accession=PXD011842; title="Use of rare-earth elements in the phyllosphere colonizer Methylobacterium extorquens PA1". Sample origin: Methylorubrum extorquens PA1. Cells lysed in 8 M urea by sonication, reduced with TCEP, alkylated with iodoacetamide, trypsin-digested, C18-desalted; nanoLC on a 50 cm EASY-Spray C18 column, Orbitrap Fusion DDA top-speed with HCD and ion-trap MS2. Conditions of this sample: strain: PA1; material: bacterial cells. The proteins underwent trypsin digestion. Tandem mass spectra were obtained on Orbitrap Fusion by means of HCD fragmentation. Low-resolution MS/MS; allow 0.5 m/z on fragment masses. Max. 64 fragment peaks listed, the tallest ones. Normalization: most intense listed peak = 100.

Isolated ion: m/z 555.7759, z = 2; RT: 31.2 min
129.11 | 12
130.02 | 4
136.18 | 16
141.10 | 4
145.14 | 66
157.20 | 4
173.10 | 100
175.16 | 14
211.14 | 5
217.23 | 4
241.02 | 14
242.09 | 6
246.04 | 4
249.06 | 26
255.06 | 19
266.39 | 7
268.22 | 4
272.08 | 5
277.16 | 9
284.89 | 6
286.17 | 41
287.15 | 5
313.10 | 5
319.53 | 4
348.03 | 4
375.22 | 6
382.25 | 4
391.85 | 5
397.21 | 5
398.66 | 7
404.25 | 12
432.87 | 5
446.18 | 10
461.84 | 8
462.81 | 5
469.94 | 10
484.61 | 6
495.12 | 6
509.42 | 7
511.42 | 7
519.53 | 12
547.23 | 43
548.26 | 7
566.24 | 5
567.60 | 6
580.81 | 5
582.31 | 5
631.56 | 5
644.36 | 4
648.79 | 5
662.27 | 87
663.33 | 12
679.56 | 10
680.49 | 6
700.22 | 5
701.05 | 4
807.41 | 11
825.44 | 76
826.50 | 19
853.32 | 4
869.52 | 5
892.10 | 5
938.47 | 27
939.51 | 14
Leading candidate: TALYDTAAER
Reliability: 99%
Chemical formula: C47H75N13O18 | Intensity explained: 61% | Cleavages seen: 7 of 9 | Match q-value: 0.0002 | Organism: Methylorubrum extorquens | Measured neutral mass: 1109.537 Da | Order taken from the database: T1-A2, D5-T6
Peaks accounted for: 173.10 b2; 662.27 y6; 825.44 y7; 145.14 a2; 286.17 b3; 938.47 y8; 826.50 y7 isotope; 136.18 imm(Y); 175.16 y1; 939.51 y8 isotope; 663.33 y6 isotope; 404.25 y7-H2O^2+; 807.41 b8; 446.18 y4; 469.94 y8^2+; 375.22 y3; 157.20 y1-H2O; 268.22 b3-H2O; 644.36 y6-H2O